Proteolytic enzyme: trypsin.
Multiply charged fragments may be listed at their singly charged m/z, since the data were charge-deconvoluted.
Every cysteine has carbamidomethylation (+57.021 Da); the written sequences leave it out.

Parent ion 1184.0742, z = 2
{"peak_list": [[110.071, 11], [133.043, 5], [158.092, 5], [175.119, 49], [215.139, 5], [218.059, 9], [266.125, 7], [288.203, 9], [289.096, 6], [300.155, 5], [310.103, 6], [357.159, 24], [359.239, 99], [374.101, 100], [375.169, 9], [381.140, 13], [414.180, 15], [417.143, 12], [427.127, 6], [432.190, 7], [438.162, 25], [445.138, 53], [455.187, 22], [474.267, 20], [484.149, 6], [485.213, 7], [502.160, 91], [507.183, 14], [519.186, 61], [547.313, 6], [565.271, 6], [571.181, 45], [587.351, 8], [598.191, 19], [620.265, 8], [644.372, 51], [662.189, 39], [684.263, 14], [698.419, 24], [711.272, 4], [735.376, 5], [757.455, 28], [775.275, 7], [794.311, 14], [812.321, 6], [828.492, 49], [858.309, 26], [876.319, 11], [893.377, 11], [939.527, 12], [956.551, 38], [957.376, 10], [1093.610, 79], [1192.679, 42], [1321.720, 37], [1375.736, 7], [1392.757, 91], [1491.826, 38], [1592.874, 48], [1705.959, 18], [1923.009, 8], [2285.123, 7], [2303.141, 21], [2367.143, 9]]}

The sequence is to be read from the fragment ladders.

The precursor appears at m/z 1184.0742 with charge 2+; its neutral mass is 2366.134 Da.

Start at 19.018 (water plus a proton) and follow the y series from the C-terminus:
y1 175.119: +156.101 = R
y2 288.203: +113.084 = L/I
y3 359.239: +71.036 = A
y4 474.267: +115.028 = D
y5 587.351: +113.084 = L/I
y6 644.372: +57.021 = G
y7 757.455: +113.083 = L/I
y8 828.492: +71.037 = A
y9 956.551: +128.059 = Q
y10 1093.610: +137.059 = H
y11 1192.679: +99.069 = V
y12 1321.720: +129.041 = E
y13 1392.757: +71.037 = A
y14 1491.826: +99.069 = V
y15 1592.874: +101.048 = T
y16 1705.959: +113.085 = L/I
y18 1923.009: +217.050 = a gap that may be C(+57.02) + G (this step gives no order)
Last y ion to MH+: 444.13 = an open gap

The b series goes from the N-terminus, and its starting value is a proton (1.007):
b(n) 374.101: +373.094 = an open gap
b(n) 445.138: +71.037 = A
b(n) 502.160: +57.022 = G
b(n) 662.189: +160.029 = C(+57.02)
b(n) 775.275: +113.086 = L/I
b(n) 876.319: +101.044 = T

From these steps alone: [373.094 Da]AGCLTVAEVHQALGLDALR. L stands for leucine or isoleucine, which have the same mass.

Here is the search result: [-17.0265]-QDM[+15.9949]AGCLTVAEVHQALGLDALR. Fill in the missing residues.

Gap 373.094 -> [-17.0265]-QDM[+15.9949] (373.094)
The peptide's calculated mass is 2366.136 Da.

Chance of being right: 0.99
Peak annotations: 374.101 (b3), 359.239 (y3), 502.160 (b5), 1392.757 (y13), 1093.610 (y10), 445.138 (b4), 644.372 (y6), 175.119 (y1), 828.492 (y8), 1592.874 (y15), 1192.679 (y11), 662.189 (b6), 956.551 (y9), 1491.826 (y14), 1321.720 (y12), 757.455 (y7), 858.309 (b8-H2O), 438.162 (b5-CH4SO), 357.159 (CLT-H2O internal), 474.267 (y4), 598.191 (b6-CH4SO), 1705.959 (y16), 381.140 (b4-CH4SO), 417.143 (a4), 939.527 (y9-NH3), 110.071 (H immonium), 876.319 (b8), 957.376 (b9-H2O), 2367.143 (precursor), 288.203 (y2), 218.059 (GC internal), 375.169 (CLT internal), 1923.009 (y18), 587.351 (y5), 266.125 (HQ internal), 1375.736 (y13-NH3), 432.190 (GCLT internal), 775.275 (b7), 812.321 (b8-CH4SO), 289.096 (AGC internal), 484.149 (b5-H2O), 310.103 (b3-CH4SO), 427.127 (b4-H2O), 133.043 (C(cam) immonium), 158.092 (y1-NH3), 215.139 (LT internal), 300.155 (VAE internal), 711.272 (b7-CH4SO)